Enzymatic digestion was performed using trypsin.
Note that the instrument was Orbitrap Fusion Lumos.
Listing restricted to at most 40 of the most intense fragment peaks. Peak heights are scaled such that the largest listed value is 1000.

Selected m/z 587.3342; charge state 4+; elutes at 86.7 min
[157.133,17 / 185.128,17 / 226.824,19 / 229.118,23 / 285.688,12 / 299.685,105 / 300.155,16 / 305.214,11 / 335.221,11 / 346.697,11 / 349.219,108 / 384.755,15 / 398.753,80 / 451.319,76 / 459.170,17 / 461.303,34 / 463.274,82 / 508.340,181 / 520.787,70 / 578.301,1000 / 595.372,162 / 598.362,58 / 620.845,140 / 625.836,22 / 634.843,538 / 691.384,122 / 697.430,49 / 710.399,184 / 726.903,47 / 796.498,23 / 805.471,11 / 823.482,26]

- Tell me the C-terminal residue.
  Lysine (K)

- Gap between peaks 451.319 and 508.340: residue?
  gap=57.021; residue=glycine (G); residue mass=57.021

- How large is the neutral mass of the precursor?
  Neutral mass: 2345.308 Da; formula: (m/z − 1.00728) × 4.

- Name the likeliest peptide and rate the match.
  (tmtpro)-GVHVVEDDLLAALDSGK(tmtpro) - 0.99

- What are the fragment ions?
  578.301  b(8)²⁺
634.843  b(9)²⁺
710.399  y(4)
508.340  y(2)
595.372  y(3)
691.384  b(10)²⁺
349.219  b(4)²⁺
299.685  b(3)²⁺
463.274  b(6)²⁺
398.753  b(5)²⁺
451.319  y(1)
520.787  b(7)²⁺
598.362  b(3)
697.430  b(4)
726.903  b(11)²⁺
461.303  b(2)
823.482  y(5)
229.118  internal VE
796.498  b(5)
625.836  b(9)-H2O²⁺
157.133  internal LA-CO
459.170  internal VEDD
185.128  internal LA
300.155  internal ALD
305.214  whole tag
346.697  y(4)-H2O²⁺
805.471  y(5)-H2O